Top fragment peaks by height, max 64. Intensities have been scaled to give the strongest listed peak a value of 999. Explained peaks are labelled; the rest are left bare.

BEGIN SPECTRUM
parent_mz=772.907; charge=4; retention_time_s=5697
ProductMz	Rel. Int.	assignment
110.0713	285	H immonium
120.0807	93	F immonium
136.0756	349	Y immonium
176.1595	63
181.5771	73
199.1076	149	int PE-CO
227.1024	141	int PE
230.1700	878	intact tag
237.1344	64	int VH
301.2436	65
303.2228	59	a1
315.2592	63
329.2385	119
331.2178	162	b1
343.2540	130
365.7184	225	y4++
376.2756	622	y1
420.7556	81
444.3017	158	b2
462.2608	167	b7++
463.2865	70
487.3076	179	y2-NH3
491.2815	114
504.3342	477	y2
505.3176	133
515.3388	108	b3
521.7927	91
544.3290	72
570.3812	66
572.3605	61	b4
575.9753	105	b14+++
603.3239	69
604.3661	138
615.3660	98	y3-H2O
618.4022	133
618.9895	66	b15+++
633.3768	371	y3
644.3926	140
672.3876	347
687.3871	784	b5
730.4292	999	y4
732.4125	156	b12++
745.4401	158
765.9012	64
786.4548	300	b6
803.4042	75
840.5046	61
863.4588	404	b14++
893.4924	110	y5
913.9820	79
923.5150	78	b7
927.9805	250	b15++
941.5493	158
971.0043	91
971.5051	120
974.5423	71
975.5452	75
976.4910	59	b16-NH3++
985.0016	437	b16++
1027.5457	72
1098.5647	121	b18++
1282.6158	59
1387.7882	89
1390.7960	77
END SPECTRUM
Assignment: [TMT6plex]-TLAGDVHIVRGDFDENLNYPEQK[TMT6plex] (confident)
Modifications: a TMT 6/10/11-plex tag on the N-terminus and a TMT 6/10/11-plex tag on K23
Elemental formula: C131[13C]8H216N34[15N]2O43
Calculated monoisotopic mass: 3087.6031 Da
Backbone bonds with an ion: 16 of 22
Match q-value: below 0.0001
Protein's organism: Mus musculus
Measured neutral mass: 3087.599 Da
Order not fixed by the main ion series: I8-D12, F13-D14, L17-N18

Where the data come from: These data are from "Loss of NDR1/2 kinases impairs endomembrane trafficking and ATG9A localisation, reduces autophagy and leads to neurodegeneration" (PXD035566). The sample was obtained from Mus musculus. Sample conditions: strain: C57BL/6J background; material: hippocampus; time: postnatal day 20; extract: total proteome (phospho-enrichment flow-through), high-pH reversed-phase fraction; tmt mix: 5 control and 5 Ndr1/2 double knockout hippocampi; fraction: high-pH fraction 4. Proteolytic enzyme: trypsin. Note that the data were acquired on Orbitrap Eclipse with HCD fragmentation.